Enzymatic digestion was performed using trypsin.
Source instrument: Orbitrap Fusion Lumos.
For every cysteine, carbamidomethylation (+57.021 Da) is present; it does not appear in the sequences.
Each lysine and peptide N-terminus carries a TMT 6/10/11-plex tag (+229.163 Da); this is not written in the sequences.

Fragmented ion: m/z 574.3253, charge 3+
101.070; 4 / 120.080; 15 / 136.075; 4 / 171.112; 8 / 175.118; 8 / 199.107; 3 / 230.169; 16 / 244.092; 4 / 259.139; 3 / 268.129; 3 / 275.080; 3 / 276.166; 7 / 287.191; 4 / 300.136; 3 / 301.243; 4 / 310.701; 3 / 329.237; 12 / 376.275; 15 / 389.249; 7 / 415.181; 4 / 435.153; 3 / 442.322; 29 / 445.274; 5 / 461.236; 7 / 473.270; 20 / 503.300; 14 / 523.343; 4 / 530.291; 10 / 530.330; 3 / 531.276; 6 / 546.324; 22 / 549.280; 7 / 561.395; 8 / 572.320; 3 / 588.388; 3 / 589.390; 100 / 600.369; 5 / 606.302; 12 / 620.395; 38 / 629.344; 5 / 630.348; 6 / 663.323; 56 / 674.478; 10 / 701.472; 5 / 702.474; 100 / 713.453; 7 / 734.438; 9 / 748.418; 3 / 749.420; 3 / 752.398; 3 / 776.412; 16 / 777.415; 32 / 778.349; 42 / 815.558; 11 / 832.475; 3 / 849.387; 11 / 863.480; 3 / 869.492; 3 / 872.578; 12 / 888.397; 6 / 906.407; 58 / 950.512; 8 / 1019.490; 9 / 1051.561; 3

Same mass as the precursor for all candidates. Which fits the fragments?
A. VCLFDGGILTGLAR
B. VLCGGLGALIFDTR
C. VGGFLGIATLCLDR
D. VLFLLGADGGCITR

D. In terms of matched b and y ions, the counts are 3 for A, 5 for B, 2 for C and 16 for D.

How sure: 0.99
Peak annotations: y1 +R (175.118); y2 +T (276.166); y3 +I (389.249); y4 +C (549.280); y5 +G (606.302); y6 +G (663.323); y7 +D (778.349); y8 +A (849.387); y9 +G (906.407); y10 +L (1019.490); b1 +V (329.237); b2 +L (442.322); b3 +F (589.390); b4 +L (702.474); b5 +L (815.558); b6 +G (872.578); y2-NH3 (259.139); y9-H2O (888.397); a1 (301.243); a3 (561.395); a4 (674.478); int LG (171.112); int GAD (244.092); int GGC (275.080); immonium F (120.080); tag ion (230.169)